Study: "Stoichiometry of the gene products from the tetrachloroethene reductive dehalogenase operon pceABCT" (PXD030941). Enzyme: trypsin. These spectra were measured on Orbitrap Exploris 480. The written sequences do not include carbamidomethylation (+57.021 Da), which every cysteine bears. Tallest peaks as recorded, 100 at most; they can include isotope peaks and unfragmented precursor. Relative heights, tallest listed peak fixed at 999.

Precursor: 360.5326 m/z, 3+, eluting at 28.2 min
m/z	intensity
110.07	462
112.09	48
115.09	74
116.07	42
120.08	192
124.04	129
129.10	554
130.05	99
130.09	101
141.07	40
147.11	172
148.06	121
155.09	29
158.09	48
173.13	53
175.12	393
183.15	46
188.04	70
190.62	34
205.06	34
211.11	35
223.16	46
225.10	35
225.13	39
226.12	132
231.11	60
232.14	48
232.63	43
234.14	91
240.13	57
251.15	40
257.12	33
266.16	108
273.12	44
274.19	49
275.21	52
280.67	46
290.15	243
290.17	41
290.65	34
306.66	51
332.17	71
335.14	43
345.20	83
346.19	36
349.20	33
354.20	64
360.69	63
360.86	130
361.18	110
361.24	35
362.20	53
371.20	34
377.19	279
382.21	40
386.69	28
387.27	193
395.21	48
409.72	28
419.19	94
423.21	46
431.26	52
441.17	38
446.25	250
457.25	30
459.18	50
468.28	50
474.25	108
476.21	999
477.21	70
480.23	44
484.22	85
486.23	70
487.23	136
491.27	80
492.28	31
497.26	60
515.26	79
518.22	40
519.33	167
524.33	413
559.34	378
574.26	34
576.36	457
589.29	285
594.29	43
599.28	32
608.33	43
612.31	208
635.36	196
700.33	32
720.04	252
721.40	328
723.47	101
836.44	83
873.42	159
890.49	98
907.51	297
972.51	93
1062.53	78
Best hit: KEPLPGSHSK
Probability correct: 0.70
Also possible: something else, 0.30
Fragment annotation: 147.11 -> y1; 234.14 -> y2; 371.20 -> y3; 515.26 -> y5; 612.31 -> y6; 306.66 -> y6++; 468.28 -> b4; 129.10 -> y1-H2O; 130.09 -> y1-NH3; 240.13 -> b2-H2O; 110.07 -> Imm-H